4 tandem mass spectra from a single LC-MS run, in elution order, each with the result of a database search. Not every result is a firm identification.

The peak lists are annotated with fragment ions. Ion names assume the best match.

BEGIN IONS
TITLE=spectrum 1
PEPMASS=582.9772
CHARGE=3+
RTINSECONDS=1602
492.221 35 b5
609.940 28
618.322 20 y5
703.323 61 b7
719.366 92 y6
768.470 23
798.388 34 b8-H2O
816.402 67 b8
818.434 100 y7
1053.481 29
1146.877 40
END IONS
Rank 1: HPDAAPNLIVTEAKDR
Estimated confidence: 90%
Other contenders: -

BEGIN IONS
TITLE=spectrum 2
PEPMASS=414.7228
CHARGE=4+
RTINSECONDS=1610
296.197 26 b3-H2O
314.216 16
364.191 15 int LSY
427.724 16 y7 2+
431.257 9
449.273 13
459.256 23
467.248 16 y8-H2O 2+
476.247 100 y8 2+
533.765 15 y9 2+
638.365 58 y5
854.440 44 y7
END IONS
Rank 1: ILSYLDPSEPKHEK
Estimated confidence: 90%
Other contenders: -

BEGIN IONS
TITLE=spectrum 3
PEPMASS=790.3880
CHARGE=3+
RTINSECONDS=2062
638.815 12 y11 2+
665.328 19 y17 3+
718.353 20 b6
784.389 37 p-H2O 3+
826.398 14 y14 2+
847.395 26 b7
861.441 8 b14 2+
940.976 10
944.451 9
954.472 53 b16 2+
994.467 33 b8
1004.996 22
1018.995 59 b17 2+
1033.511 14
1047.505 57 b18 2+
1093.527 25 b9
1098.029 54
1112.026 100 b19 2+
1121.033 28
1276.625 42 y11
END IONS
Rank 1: IFDRADEFVPERFVGEEGEK
Estimated confidence: 90%
Other contenders: -

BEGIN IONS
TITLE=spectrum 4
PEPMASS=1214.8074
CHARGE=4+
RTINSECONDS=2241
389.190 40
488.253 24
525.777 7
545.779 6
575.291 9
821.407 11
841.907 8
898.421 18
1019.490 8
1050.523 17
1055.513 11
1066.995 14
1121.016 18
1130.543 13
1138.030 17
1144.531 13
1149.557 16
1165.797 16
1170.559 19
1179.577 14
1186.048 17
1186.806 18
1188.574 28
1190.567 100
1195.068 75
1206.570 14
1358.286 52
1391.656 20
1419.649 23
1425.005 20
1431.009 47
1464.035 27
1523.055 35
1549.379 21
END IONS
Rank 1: no confident match

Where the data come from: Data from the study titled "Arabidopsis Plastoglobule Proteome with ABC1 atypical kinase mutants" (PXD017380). organism=Arabidopsis thaliana. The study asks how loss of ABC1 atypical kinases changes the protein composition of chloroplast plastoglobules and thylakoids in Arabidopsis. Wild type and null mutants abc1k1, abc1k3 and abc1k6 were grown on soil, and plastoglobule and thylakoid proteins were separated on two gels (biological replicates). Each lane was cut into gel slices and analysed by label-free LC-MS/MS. The peptides result from digestion with trypsin. Spectrometer: Q Exactive.